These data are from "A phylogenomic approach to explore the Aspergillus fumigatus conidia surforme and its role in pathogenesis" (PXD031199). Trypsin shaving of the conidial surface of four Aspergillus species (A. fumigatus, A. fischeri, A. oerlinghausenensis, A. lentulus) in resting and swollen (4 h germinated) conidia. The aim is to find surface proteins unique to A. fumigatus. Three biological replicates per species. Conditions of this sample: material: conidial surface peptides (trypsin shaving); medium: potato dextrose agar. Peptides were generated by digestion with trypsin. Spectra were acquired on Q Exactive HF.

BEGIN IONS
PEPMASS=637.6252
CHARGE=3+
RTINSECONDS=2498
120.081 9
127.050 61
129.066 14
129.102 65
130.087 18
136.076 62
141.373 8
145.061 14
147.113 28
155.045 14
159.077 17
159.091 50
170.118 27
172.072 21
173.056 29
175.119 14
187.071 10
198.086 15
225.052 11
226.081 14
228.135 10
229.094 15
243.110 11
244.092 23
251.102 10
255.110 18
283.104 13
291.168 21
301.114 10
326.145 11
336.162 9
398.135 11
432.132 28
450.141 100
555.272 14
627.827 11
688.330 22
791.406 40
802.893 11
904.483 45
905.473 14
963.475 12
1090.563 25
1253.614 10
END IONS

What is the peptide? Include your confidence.
GDAGNGADYWISRQEGSK (almost certain)

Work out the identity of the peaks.
internal AG 129.07, y1-H2O+ 129.10, y1-NH3+ 130.09, imm(Y) 136.08, a2+ 145.06, y1+ 147.11, b2-H2O+ 155.05, internal DA-CO 159.08, imm(W) 159.09, internal GN 172.07, b2+ 173.06, internal DA 187.07, b3-H2O+ 226.08, internal GNG 229.09, internal AGN 243.11, b3+ 244.09, b4-H2O+ 283.10, y3+ 291.17, b4+ 301.11, b5-NH3+ 398.14, y7+ 791.41, y8+ 904.48, y9+ 1090.56, y10+ 1253.61